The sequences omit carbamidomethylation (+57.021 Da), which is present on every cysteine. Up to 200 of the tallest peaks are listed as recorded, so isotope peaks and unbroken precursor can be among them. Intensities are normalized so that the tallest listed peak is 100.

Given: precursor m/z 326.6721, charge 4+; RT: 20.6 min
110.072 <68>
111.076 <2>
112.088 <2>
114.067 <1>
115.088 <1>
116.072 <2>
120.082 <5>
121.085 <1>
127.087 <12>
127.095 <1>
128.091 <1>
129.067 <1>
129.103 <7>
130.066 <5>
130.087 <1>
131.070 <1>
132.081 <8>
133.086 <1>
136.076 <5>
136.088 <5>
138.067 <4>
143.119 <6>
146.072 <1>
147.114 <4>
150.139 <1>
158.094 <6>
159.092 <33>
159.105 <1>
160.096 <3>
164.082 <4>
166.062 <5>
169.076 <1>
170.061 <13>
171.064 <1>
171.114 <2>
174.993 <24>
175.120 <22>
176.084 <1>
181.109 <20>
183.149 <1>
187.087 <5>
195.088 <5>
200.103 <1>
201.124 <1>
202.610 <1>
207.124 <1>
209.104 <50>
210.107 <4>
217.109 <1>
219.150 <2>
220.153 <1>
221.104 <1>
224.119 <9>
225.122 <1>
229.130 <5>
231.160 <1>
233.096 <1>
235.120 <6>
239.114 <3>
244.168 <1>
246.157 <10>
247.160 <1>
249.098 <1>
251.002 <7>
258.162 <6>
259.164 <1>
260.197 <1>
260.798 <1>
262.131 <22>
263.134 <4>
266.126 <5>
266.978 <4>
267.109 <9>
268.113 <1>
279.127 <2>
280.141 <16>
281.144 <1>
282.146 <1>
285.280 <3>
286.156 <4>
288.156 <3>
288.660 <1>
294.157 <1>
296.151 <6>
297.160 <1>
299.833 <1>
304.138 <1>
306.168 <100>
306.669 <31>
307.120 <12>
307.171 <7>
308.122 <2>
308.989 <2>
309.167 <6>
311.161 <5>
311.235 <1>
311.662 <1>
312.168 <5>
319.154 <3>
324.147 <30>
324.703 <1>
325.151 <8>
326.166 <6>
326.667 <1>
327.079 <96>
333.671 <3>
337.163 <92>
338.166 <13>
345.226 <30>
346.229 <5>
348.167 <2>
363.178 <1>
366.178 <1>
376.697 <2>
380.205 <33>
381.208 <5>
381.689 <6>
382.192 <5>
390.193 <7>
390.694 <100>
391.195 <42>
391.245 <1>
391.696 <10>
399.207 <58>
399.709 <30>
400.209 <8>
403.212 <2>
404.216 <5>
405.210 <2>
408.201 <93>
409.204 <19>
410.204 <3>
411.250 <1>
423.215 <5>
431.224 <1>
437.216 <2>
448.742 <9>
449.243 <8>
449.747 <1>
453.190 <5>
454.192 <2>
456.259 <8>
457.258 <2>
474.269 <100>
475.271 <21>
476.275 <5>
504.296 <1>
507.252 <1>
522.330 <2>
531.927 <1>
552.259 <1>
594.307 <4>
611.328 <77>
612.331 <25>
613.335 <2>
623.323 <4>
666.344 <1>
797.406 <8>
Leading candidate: HAAGAVWHEVAR 0.99
Theoretical neutral mass: 1302.6582 Da
Error: +0.9 ppm
Matched intensity: 79%
Protein match: Coiled-coil domain-containing protein 85C (CCDC85C, A6NKD9)
Protein positions: 111-122
Organism: Homo sapiens
Measured neutral mass: 1302.659 Da
Residues whose order the peaks leave open: H1-A2
Peak annotations: 110.072 = Imm-H, 111.076 = Imm-H 13C, 112.088 = Imm-R-NH3, 129.067 = int AG, 143.119 = int AV-CO, 158.094 = y1-NH3, 159.092 = Imm-W, 160.096 = Imm-W 13C, 171.114 = int AV, 175.120 = y1, 181.109 = a2, 200.103 = int AAG, 209.104 = b2, 210.107 = b2 13C, 229.130 = y2-NH3, 239.114 = int HE-CO, 246.157 = y2, 247.160 = y2 13C, 249.098 = int HE-H2O, 258.162 = int VW-CO, 259.164 = int VW-CO 13C, 262.131 = b3-H2O, 263.134 = b3-H2O 13C, 267.109 = int HE, 268.113 = int HE 13C, 280.141 = b3, 281.144 = b3 13C, 286.156 = int VW, 296.151 = int WH-CO, 297.160 = y5-H2O++, 306.168 = y5++, 306.669 = y5++ 13C, 307.171 = y5++ 13C2, 309.167 = a4, 319.154 = b4-H2O, 324.147 = int WH, 325.151 = int WH 13C, 337.163 = b4, 338.166 = b4 13C, 345.226 = y3, 346.229 = y3 13C, 348.167 = int HEV-H2O, 366.178 = int HEV, 380.205 = a5, 381.208 = a5 13C, 390.193 = b5-H2O, 390.694 = y6-NH3++, 391.195 = y6-NH3++ 13C, 391.696 = y6-NH3++ 13C2, 399.207 = y6++, 399.709 = y6++ 13C, 400.209 = y6++ 13C2, 408.201 = b5, 409.204 = b5 13C, 410.204 = b5 13C2, 423.215 = int VWH, 437.216 = int HEVA, 448.742 = y7++, 449.243 = y7++ 13C, 449.747 = y7++ 13C2, 453.190 = int WHE, 454.192 = int WHE 13C, 456.259 = y4-H2O, 474.269 = y4, 475.271 = y4 13C, 476.275 = y4 13C2, 552.259 = int VWHE, 594.307 = y5-NH3, 611.328 = y5, 612.331 = y5 13C, 613.335 = y5 13C2, 797.406 = y6

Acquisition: Source organism: Homo sapiens. Proteolysis was carried out with trypsin. The fragmentation method was HCD.